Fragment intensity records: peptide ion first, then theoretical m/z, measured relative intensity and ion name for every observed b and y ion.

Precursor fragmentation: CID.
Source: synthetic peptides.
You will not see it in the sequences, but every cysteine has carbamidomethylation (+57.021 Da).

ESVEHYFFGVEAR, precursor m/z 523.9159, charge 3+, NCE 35
175.119=26 [y1] 188.103=7 [y3^2] 217.082=8 [b2] 237.637=64 [y4^2] 246.156=158 [y2] 266.148=166 [y5^2]
316.150=2 [b3] 339.682=495 [y6^2] 373.161=4 [b6^2] 375.199=695 [y3] 413.216=55 [y7^2] 445.193=22 [b4]
446.695=60 [b7^2] 474.267=291 [y4] 494.748=30 [y8^2] 531.289=1000 [y5] 548.740=7 [b9^2] 563.277=58 [y9^2]
582.252=22 [b5] 598.275=56 [b10^2] 627.799=76 [y10^2] 662.796=32 [b11^2] 677.333=68 [y11^2] 678.357=524 [y6]
720.849=12 [y12^2] 745.315=6 [b6] 825.425=10 [y7] 892.384=25 [b7] 988.489=1 [y8] 1039.452=5 [b8]
1096.473=5 [b9]

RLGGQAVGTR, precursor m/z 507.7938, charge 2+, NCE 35
175.119=403 [y1] 252.150=9 [y5^2] 270.192=68 [b2] 276.167=40 [y2] 292.169=36 [b6^2] 316.180=241 [y6^2]
327.214=39 [b3] 333.188=174 [y3] 341.703=36 [b7^2] 344.690=9 [y7^2] 370.214=35 [b8^2] 373.201=24 [y8^2]
384.235=56 [b4] 420.738=82 [b9^2] 429.743=214 [y9^2] 432.257=118 [y4] 503.294=83 [y5] 512.294=118 [b5]
583.331=385 [b6] 631.352=48 [y6] 682.399=1000 [b7] 688.374=93 [y7] 739.421=325 [b8] 745.395=639 [y8]
840.469=640 [b9] 858.479=932 [y9]

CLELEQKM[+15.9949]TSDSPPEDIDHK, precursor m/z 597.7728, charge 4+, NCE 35
171.432=9 [y4^3] 200.103=11 [y3^2] 252.789=41 [y6^3] 274.122=241 [b2] 284.172=219 [y2] 285.140=75 [y7^3]
314.158=50 [y5^2] 317.491=25 [y8^3] 346.501=20 [y9^3] 384.844=62 [y10^3] 399.199=125 [y3] 403.165=383 [b3]
427.206=164 [y7^2] 447.537=42 [y12^3] 451.226=90 [b7^2] 475.733=937 [y8^2] 512.283=184 [y4] 516.249=249 [b4]
519.249=1000 [y9^2] 524.744=137 [b8^2] 539.247=248 [y14^3] 575.268=393 [b9^2] 576.762=745 [y10^2] 581.933=920 [y15^3]
618.784=248 [b10^2] 620.278=273 [y11^2] 624.948=82 [y16^3] 627.310=229 [y5] 645.291=364 [b5] 662.642=590 [y17^3]
670.802=226 [y12^2] 676.297=379 [b11^2] 705.656=486 [y18^3] 719.813=624 [b12^2] 743.351=168 [y19^3] 744.320=254 [y13^2]
747.993=96 [b19^3] 756.352=213 [y6] 768.339=127 [b13^2] 773.350=196 [b6] 808.367=70 [y14^2] 853.405=1000 [y7]
872.396=48 [y15^2] 881.387=35 [b15^2] 901.445=94 [b7] 936.918=43 [y16^2] 938.901=49 [b16^2] 950.458=156 [y8]
993.460=16 [y17^2] 995.443=27 [b17^2] 1037.490=55 [y9] 1048.480=57 [b8] 1057.981=10 [y18^2] 1121.486=1 [b19^2]
1149.528=29 [b9] 1152.517=13 [y10] 1236.560=9 [b10] 1239.549=6 [y11] 1351.587=3 [b11] 1438.619=3 [b12]

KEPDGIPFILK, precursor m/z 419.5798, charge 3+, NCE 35
147.113=10 [y1] 178.102=1 [b3^2] 187.144=4 [y3^2] 258.145=3 [b2] 260.197=13 [y2] 264.127=2 [b5^2]
309.205=1000 [y5^2] 320.669=531 [b6^2] 355.198=9 [b3] 365.747=5 [y6^2] 369.195=25 [b7^2] 373.281=11 [y3]
394.257=9 [y7^2] 442.729=7 [b8^2] 470.225=6 [b4] 499.271=36 [b9^2] 500.297=3 [y9^2] 520.349=28 [y4]
527.246=373 [b5] 555.813=20 [b10^2] 564.819=7 [y10^2] 617.402=934 [y5] 640.330=356 [b6] 730.486=1 [y6]
737.383=1 [b7] 884.451=1 [b8]

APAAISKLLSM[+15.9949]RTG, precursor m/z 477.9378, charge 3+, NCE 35
167.098=1 [y3^2] 169.097=133 [b2] 177.087=2 [y2] 240.134=92 [b3] 284.131=22 [y5^2] 311.171=94 [b4]
320.195=4 [b7^2] 333.188=9 [y3] 376.737=28 [b8^2] 397.215=66 [y7^2] 424.255=74 [b5] 433.279=114 [b9^2]
461.263=86 [y8^2] 480.223=1 [y4] 504.779=220 [y9^2] 511.287=14 [b6] 550.313=3 [b11^2] 561.321=394 [y10^2]
567.255=158 [y5] 596.840=375 [y11^2] 628.363=13 [b12^2] 632.358=1000 [y12^2] 639.382=29 [b7] 678.887=11 [b13^2]
680.340=140 [y6] 680.884=140 [y13^2] 752.466=41 [b8] 793.424=27 [y7] 865.551=7 [b9] 921.519=2 [y8]
952.583=1 [b10] 1008.551=3 [y9]